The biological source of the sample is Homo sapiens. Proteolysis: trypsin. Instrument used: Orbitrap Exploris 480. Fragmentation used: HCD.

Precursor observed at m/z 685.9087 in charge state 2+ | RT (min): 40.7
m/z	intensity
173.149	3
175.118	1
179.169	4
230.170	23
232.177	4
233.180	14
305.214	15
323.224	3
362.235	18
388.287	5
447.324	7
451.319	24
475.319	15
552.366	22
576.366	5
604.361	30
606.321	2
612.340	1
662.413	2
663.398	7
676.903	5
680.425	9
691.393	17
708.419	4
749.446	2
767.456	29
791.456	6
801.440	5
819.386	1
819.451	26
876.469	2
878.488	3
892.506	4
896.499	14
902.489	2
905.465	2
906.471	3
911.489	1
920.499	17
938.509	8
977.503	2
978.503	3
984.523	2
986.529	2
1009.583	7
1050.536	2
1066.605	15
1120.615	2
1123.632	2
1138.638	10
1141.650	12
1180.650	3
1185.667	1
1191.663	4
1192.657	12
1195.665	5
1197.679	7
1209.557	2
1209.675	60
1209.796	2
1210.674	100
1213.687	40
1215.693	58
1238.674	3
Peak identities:
m/z 451.319: y1 +K[TMTpro]
m/z 552.366: y2 +T
m/z 680.425: y3 +Q
m/z 767.456: y4 +S
m/z 896.499: y5 +E
m/z 1009.583: y6 +L
m/z 362.235: b1 +[TMTpro]-G
m/z 475.319: b2 +L
m/z 604.361: b3 +E
m/z 691.393: b4 +S
m/z 819.451: b5 +Q
m/z 920.499: b6 +T
m/z 662.413: y3-H2O
m/z 663.398: y3-NH3
m/z 749.446: y4-H2O
m/z 878.488: y5-H2O
m/z 801.440: b5-H2O
m/z 902.489: b6-H2O
m/z 447.324: a2
m/z 576.366: a3
m/z 791.456: a5
m/z 892.506: a6
m/z 676.903: precursor-H2O 2+
m/z 305.214: cleaved tag
Assignment: [TMTpro]-GLESQTK[TMTpro] 99%
Elemental formula: C47[13C]14H105N11[15N]4O19
Theoretical neutral mass: 1369.8062 Da
Error: -2.5 ppm
Share of listed intensity explained: 40%
Bonds covered: 6 of 6
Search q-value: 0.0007
Precursor neutral mass: 1369.803 Da
Order taken from the database: none